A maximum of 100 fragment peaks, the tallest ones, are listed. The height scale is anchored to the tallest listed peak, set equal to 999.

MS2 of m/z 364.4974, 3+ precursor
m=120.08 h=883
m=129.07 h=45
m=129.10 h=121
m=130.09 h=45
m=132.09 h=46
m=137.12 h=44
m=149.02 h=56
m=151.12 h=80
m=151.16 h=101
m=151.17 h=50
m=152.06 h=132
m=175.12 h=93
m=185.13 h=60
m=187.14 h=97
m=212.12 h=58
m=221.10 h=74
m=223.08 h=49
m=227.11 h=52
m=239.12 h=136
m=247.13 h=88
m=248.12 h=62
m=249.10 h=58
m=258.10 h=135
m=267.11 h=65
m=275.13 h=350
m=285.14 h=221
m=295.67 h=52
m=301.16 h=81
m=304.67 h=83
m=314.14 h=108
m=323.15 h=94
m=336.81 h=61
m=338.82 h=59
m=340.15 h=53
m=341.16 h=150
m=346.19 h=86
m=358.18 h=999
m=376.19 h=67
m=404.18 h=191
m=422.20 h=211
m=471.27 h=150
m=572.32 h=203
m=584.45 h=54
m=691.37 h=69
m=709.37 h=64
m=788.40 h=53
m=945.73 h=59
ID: FHHTIGGS(ph)R
Posterior probability: 98%
Formula: C44H67N16O15P
Precursor error: -0.5 ppm
Species: Homo sapiens
Peak annotations:
m/z 175.12: y1
m/z 404.18: y7(2+)
m/z 285.14: b2
m/z 422.20: b3
m/z 301.16: y3-H3PO4
m/z 358.18: y4-H3PO4
m/z 471.27: y5-H3PO4
m/z 572.32: y6-H3PO4
m/z 709.37: y7-H3PO4
m/z 221.10: internal-HT-H2O
m/z 239.12: internal-HT
m/z 247.13: internal-HH-CO
m/z 275.13: internal-HH
m/z 120.08: imm(F)

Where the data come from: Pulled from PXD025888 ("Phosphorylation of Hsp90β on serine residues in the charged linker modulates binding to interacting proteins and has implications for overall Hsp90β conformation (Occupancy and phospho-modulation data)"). organism=Homo sapiens. Measurements were performed with Orbitrap Fusion as the instrument.